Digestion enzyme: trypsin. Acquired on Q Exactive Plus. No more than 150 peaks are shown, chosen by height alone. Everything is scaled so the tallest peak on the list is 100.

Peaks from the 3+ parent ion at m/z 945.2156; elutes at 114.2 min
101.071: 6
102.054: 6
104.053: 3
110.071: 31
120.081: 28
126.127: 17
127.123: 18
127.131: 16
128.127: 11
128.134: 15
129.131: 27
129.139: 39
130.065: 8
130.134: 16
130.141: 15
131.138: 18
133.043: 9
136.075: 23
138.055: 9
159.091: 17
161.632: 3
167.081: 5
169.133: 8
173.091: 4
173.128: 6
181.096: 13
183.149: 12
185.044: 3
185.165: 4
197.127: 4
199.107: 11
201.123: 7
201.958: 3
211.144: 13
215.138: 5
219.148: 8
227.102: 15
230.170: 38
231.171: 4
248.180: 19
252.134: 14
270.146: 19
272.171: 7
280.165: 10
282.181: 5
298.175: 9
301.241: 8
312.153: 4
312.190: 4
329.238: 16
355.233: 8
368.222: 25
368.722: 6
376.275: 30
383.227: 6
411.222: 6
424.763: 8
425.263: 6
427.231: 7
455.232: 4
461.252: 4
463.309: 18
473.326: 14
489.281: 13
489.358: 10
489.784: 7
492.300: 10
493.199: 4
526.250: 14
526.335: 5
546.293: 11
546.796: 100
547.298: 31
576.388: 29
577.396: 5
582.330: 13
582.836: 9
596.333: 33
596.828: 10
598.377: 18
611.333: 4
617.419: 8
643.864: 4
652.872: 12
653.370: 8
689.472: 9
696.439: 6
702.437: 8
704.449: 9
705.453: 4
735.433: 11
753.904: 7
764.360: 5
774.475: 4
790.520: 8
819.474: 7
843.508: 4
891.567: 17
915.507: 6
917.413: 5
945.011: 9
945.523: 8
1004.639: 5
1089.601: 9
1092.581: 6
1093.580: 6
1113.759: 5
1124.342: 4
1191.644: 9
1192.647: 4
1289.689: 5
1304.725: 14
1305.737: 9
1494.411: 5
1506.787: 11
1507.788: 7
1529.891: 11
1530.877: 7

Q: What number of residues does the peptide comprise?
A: It has 22 residues.

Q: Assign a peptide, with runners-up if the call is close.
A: [TMT6plex]-VPTAHLEDVLPLAEDITTILSK[TMT6plex]
Estimated confidence: 99%

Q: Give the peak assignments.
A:
y1 376.275
y2 463.309
y3 576.388
y4 689.472
y5 790.520
y6 891.567
y7 1004.639
y12 1529.891
b1 329.238
b4 598.377
b5 735.433
b5++ 368.222
b6++ 424.763
b7++ 489.281
b8 1092.581
b8++ 546.796
b9 1191.644
b9++ 596.333
b10 1304.725
b10++ 652.872
b15++ 915.507
b10-H2O++ 643.864
a1 301.241
internal TA 173.091
internal LS-CO 173.128
internal PT-H2O 181.096
internal LP-CO 183.149
internal IT-H2O 197.127
internal PT 199.107
internal LS 201.123
internal LP 211.144
internal IT 215.138
internal PTA-H2O 252.134
internal PTA 270.146
internal PLA 282.181
internal PLAE 411.222
internal PLAED 526.250
imm. E 102.054
imm. H 110.071
intact tag 230.170
reporter ion 126.127
reporter ion 127.123
reporter ion 127.131
reporter ion 128.127
reporter ion 128.134
reporter ion 129.131
reporter ion 129.139
reporter ion 130.134
reporter ion 130.141
reporter ion 131.138
intact tag M+1 231.171
b5++ M+1 368.722
b6++ M+1 425.263
b7++ M+1 489.784
b8++ M+1 547.298
y3 M+1 577.396
b10++ M+1 653.370
b8 M+1 1093.580
b9 M+1 1192.647
b10 M+1 1305.737

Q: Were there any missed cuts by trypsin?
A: Zero.

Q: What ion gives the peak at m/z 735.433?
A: The signal at m/z 735.433 is annotated b5: the first 5 residues (VPTAH), charge 1+.

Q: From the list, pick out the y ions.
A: y1, y2, y3, y4, y5, y6, y7 and y12.